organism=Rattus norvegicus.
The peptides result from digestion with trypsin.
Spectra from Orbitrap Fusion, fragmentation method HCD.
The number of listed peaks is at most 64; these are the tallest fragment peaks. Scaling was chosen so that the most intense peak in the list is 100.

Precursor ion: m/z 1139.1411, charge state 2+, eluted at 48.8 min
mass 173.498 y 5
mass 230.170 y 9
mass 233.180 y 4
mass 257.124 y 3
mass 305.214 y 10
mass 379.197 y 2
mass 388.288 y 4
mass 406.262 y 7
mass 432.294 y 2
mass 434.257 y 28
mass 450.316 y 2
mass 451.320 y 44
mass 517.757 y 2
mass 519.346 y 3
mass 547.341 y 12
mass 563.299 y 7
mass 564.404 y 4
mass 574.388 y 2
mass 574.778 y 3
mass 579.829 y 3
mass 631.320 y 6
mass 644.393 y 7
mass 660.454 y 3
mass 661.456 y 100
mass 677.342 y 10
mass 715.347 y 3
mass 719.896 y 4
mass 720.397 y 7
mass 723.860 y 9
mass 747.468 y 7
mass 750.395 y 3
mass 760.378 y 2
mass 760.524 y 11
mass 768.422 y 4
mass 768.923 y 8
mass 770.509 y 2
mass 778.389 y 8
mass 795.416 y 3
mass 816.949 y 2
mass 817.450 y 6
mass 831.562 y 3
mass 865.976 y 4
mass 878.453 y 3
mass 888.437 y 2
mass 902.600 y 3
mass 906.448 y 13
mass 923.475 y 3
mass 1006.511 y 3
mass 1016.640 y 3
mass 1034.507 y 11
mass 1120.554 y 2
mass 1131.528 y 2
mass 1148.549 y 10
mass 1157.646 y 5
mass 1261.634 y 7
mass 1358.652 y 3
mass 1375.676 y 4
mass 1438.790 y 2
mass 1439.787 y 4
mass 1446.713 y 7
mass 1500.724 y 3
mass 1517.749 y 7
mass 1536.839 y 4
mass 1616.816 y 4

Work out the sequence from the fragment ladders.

At charge 2+, a precursor m/z of 1139.1411 gives a neutral mass of 2276.268 Da.

y ions in order from the C-terminus, measured from water plus a proton (19.018):
y1 451.320: +432.302 = K(+304.21)
y2 564.404: +113.084 = L/I
y3 661.456: +97.052 = P
y4 760.524: +99.068 = V
y5 831.562: +71.038 = A
y6 902.600: +71.038 = A
y7 1016.640: +114.040 = N
Interval from the last y ion to the full peptide (MH+): 1260.63 = a stretch that the mass alone does not identify

The b series is read from the N-terminus and starts from a proton (1.007):
b1 434.257: +433.250 = E with the terminal +304.21
b2 563.299: +129.042 = E
b3 677.342: +114.043 = N
b4 778.389: +101.047 = T
b5 906.448: +128.059 = Q
b6 1034.507: +128.059 = Q
b7 1148.549: +114.042 = N
b8 1261.634: +113.085 = L/I
b9 1375.676: +114.042 = N
b10 1446.713: +71.037 = A
b11 1517.749: +71.036 = A
b12 1616.816: +99.067 = V
Spacing between the final b ion and MH+ minus water: 642.45 = a stretch that the mass alone does not identify

matched_peptide = [TMTpro]-EENTQQNLNAAVPIK[TMTpro]; calculated_mass = 2276.262 Da. The ladders do not distinguish L from I.

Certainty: 99%
Identified fragments: 257.124 = internal QQ, 305.214 = whole tag, 406.262 = a1, 434.257 = b1, 451.320 = y1, 563.299 = b2, 564.404 = y2, 661.456 = y3, 677.342 = b3, 750.395 = a4, 760.378 = b4-H2O, 760.524 = y4, 778.389 = b4, 831.562 = y5, 878.453 = a5, 888.437 = b5-H2O, 902.600 = y6, 906.448 = b5, 1006.511 = a6, 1016.640 = y7, 1034.507 = b6, 1120.554 = a7, 1131.528 = b7-NH3, 1148.549 = b7, 1261.634 = b8, 1358.652 = b9-NH3, 1375.676 = b9, 1446.713 = b10, 1500.724 = b11-NH3, 1517.749 = b11, 1616.816 = b12
Probable second peptide in the scan: [TMTpro]-ELPPPPPSPPSEPAQK[TMTpro], 2+, precursor 1138.64. Ions: 547.341 = b2, 644.393 = b3, 747.468 = y4, 1157.646 = y8, 1438.790 = y11